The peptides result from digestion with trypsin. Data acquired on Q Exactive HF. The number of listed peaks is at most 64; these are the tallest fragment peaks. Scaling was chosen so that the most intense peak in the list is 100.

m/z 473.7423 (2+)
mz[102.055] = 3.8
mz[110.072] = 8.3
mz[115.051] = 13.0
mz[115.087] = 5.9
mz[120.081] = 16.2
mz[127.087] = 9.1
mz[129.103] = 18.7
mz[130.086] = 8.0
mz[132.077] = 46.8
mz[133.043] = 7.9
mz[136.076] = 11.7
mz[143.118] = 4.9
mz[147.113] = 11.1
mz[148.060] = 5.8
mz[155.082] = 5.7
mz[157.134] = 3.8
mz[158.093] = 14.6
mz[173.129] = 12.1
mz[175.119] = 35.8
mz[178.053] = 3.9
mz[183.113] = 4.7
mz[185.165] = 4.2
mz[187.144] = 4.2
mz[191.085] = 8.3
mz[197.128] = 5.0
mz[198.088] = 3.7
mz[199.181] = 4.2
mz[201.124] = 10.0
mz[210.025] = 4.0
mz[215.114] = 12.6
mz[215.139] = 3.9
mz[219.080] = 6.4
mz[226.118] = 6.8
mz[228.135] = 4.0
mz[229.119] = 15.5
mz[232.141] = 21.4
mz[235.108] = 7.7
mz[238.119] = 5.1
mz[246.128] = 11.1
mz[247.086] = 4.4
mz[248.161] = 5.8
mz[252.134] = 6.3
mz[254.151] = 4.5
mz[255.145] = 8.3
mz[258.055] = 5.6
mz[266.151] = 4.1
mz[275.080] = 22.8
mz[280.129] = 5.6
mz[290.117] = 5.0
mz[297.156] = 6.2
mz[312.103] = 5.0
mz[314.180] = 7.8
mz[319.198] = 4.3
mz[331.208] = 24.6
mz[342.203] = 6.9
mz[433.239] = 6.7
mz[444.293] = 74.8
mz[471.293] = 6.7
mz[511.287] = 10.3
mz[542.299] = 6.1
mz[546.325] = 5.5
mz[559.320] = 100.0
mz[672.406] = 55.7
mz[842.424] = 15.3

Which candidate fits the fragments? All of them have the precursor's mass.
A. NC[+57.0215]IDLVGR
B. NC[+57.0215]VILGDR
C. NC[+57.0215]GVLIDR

The peptide is NC[+57.0215]IDLVGR (A).

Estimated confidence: 99%
Labelled peaks:
175.12	y1
232.14	y2
331.21	y3
444.29	y4
559.32	y5
672.41	y6
275.08	b2
158.09	y1-NH3
215.11	y2-NH3
314.18	y3-NH3
542.30	y5-NH3
258.06	b2-NH3
247.09	a2
201.12	internal-ID-CO
229.12	internal-ID
342.20	internal-IDL
133.04	imm C(cam)